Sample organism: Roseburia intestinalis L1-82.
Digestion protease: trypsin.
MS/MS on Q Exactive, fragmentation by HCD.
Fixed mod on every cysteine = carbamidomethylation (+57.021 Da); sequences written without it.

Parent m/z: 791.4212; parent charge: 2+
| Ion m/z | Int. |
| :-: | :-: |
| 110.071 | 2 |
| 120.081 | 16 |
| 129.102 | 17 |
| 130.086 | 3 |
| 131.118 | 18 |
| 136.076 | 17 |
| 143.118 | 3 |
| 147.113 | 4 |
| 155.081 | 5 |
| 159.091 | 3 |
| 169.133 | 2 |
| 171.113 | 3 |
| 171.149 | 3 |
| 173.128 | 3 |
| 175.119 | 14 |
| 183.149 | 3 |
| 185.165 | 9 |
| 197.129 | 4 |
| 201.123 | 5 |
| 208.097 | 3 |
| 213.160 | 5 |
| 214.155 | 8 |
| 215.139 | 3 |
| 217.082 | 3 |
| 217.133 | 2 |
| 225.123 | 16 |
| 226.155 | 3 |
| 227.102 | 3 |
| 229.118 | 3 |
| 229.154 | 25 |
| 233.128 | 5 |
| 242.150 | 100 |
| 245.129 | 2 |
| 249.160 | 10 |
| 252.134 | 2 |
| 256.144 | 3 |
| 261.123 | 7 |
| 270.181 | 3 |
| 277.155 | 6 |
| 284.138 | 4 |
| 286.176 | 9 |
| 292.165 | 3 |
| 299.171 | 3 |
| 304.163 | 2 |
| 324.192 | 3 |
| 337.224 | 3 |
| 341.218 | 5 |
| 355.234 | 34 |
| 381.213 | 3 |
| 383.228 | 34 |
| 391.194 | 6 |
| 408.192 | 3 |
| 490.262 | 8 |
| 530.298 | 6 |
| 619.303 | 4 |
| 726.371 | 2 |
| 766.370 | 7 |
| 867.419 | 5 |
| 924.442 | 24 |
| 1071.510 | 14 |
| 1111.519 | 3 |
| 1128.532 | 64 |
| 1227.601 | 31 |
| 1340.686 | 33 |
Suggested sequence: IQLVGFGTFEVSER
Confidence: secure
Theoretical neutral mass: 1580.8199 Da; Mass error: +5.0 ppm; Explained intensity: 64%; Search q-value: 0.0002; Protein: DNA-binding protein HU (hup, C7G8F4); Position in protein: 42-55
Peak labels:
| m/z | ion |
|---|---|
| 120.081 | imm F |
| 175.119 | y1 |
| 185.165 | internal LV-CO |
| 201.123 | internal EV-CO |
| 213.160 | internal LV |
| 214.155 | a2 |
| 217.082 | internal SE |
| 225.123 | b2-NH3 |
| 229.118 | internal EV |
| 242.150 | b2 |
| 270.181 | internal LVG |
| 304.163 | y2 |
| 337.224 | b3-H2O |
| 341.218 | internal QLV |
| 355.234 | b3 |
| 391.194 | y3 |
| 490.262 | y4 |
| 619.303 | y5 |
| 766.370 | y6 |
| 867.419 | y7 |
| 924.442 | y8 |
| 1071.510 | y9 |
| 1128.532 | y10 |
| 1227.601 | y11 |
| 1340.686 | y12 |